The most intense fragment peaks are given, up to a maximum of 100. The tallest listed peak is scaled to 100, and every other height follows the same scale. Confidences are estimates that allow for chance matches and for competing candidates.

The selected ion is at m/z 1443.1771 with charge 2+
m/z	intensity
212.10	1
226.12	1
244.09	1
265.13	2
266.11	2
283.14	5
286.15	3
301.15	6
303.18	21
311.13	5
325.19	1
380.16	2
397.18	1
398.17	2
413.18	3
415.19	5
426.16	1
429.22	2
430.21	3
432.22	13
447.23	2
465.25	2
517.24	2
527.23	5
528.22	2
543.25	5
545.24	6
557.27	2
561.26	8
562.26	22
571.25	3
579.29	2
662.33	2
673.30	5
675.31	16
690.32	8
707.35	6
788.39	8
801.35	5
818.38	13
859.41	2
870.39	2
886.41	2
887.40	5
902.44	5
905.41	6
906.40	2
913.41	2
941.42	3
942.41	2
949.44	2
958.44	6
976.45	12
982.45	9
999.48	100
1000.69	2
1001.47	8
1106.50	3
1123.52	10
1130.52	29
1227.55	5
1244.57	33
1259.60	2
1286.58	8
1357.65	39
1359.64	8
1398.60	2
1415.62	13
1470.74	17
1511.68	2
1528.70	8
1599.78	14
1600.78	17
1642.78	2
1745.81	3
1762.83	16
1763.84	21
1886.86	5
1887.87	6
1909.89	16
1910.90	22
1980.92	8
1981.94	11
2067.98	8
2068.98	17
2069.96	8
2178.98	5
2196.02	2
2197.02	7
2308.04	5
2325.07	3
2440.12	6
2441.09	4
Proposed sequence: (cam)-FNKDQQSAFYEILNMPNLNEEQR
Assignment confidence: 0.75
Peak annotations: 212.10 int(PN), 244.09 int(DQ), 286.15 y2-NH3, 303.18 y2, 325.19 int(PNL), 415.19 y3-NH3, 430.21 b3-NH3, 432.22 y3, 447.23 b3, 543.25 y4-H2O, 545.24 b4-NH3, 561.26 y4, 562.26 b4, 662.33 a5, 673.30 b5-NH3, 675.31 y5, 690.32 b5, 788.39 y6, 801.35 b6-NH3, 818.38 b6, 887.40 b7-H2O, 902.44 y7, 905.41 b7, 958.44 b8-H2O, 976.45 b8, 982.45 y8-NH3, 999.48 y8, 1106.50 b9-NH3, 1123.52 b9, 1130.52 y9, 1227.55 y10-NH3, 1244.57 y10, 1286.58 b10, 1357.65 y11, 1398.60 b11-NH3, 1415.62 b11, 1470.74 y12, 1511.68 b12-NH3, 1528.70 b12, 1599.78 y13, 1600.78 y13 isotope, 1745.81 y14-NH3, 1762.83 y14, 1763.84 y14 isotope, 1886.86 b15, 1887.87 b15 isotope, 1909.89 y15, 1910.90 y15 isotope, 2067.98 y17, 2068.98 y17 isotope, 2196.02 y18

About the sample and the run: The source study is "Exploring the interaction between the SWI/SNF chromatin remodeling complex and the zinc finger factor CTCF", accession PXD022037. The sample was prepared from Homo sapiens. Enzyme: trypsin. Fragment spectra were generated by HCD and measured on Q Exactive HF.